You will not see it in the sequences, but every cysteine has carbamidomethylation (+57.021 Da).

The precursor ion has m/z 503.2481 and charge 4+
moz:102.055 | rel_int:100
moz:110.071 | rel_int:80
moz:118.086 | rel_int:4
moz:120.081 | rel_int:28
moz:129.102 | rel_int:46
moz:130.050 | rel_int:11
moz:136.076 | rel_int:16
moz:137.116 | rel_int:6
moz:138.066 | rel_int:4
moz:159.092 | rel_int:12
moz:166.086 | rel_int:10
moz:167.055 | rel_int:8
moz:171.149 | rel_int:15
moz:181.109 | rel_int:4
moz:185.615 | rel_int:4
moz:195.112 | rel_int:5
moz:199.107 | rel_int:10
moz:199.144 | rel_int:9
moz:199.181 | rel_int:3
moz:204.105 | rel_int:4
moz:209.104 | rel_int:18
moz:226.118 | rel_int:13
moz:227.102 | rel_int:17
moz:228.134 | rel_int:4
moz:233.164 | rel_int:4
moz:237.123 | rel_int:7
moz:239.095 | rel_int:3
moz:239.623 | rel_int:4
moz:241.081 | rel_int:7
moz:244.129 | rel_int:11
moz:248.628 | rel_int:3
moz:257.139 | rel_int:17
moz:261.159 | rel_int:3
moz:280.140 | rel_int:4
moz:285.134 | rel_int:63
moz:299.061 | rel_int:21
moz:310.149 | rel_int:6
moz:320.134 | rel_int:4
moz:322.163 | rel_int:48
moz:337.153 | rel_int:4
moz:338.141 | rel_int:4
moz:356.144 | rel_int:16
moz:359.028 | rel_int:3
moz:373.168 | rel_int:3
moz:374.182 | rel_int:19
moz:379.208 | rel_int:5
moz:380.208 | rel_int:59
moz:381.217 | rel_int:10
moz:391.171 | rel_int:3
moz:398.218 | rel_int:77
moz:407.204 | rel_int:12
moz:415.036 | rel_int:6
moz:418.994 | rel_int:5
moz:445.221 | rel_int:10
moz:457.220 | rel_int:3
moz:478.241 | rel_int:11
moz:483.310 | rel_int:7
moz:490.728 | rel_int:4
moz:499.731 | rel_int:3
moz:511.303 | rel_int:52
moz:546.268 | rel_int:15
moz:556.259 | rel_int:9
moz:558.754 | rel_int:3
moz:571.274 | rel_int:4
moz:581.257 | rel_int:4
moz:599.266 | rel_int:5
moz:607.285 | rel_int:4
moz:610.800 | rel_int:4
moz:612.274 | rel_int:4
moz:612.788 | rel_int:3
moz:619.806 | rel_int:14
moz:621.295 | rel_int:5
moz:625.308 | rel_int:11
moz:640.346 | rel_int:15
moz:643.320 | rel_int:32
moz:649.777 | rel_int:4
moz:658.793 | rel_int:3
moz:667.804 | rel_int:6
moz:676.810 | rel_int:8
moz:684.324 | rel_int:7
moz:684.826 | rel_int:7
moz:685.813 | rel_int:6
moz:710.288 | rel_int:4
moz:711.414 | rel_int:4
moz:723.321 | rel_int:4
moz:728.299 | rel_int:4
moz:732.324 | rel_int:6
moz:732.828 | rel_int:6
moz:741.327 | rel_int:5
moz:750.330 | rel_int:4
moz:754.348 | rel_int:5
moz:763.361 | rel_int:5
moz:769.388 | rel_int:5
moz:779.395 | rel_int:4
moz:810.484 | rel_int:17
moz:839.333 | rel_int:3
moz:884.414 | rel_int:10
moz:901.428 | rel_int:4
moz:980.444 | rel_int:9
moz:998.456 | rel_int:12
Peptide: HFLLEEDKPEEPTAHAF
Confidence: high
Mods: none
Formula: C92H132N22O29
Bonds covered: 14 of 16
Taxon: Homo sapiens
Neutral mass: 2008.963 Da
Peak identities: imm E at 102.06 | imm H at 110.07 | b3 at 398.22 | b2 at 285.13 | b3-18 at 380.21 | b4 at 511.30 | y6^2 at 322.16 | y6 at 643.32 | imm F at 120.08 | y3 at 374.18 | int(AH) at 209.10 | int(PE) at 227.10 | a2 at 257.14 | int(PEE) at 356.14 | y5 at 546.27 | b5 at 640.35 | b10^2 at 619.81 | int(PTAH) at 407.20 | y9 at 998.46 | y6-18 at 625.31 | int(PTAHA) at 478.24 | int(DK) at 244.13 | y1 at 166.09 | y4 at 445.22 | b7 at 884.41 | int(PT) at 199.11 | y9-18 at 980.44 | y12-18^2 at 676.81 | a4 at 483.31 | b11^2 iso1 at 684.83 | y2 at 237.12 | b11^2 at 684.32 | int(TAH) at 310.15 | y12^2 at 685.81 | b6 at 769.39 | y11^2 at 621.30 | y13-18^2 at 741.33 | y7-18 at 754.35 | b10-18^2 at 610.80 | int(FL-28) at 233.16 | y9-18^2 at 490.73 | int(AHA) at 280.14 | int(AH-28) at 181.11 | y13^2 at 750.33 | y9^2 at 499.73 | int(FL) at 261.16

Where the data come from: Taxon: Homo sapiens. Conditions of this sample: material: prostate tissue (FFPE); method: Super-SILAC spike-in, Q Exactive; extract: whole cell protein extract, FASP, SAX fractionated. Fragmentation mode: HCD.